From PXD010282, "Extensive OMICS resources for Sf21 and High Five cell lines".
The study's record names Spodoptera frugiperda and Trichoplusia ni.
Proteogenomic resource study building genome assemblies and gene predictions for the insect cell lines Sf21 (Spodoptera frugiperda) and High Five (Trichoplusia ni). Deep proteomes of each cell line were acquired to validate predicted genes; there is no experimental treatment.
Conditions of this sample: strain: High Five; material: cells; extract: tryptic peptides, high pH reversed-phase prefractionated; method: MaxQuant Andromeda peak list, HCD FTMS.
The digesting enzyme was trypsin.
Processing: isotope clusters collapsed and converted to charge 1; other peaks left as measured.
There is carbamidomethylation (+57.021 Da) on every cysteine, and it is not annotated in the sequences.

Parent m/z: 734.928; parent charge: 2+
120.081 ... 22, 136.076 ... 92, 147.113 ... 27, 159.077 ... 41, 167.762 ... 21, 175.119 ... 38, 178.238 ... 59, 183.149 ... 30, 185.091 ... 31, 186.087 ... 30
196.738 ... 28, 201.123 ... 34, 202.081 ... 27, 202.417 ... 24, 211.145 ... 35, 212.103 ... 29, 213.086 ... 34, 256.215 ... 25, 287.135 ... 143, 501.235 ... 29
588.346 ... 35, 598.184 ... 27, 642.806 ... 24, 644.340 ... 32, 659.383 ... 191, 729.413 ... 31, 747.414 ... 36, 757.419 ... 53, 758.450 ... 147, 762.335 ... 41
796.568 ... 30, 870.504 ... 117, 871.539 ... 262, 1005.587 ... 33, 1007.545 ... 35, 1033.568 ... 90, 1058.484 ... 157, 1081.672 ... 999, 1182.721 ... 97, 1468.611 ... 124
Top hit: TGQTPILVATAVAAR
Certainty: secure, 99%
Modified residues: none
Explained intensity: 61%
Backbone bonds with an ion: 8 of 14
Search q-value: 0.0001
Neutral mass: 1467.841 Da
Order not shown by the fragments: T1-G2, P5-I6, T10-A14
Fragment matches:
159.077 → b2
175.119 → y1
183.149 → int(PI-CO)
186.087 → int(GQ)
211.145 → int(PI)
287.135 → b3
588.346 → y6
659.383 → y7
758.450 → y8
871.539 → y9
1081.672 → y11
1182.721 → y12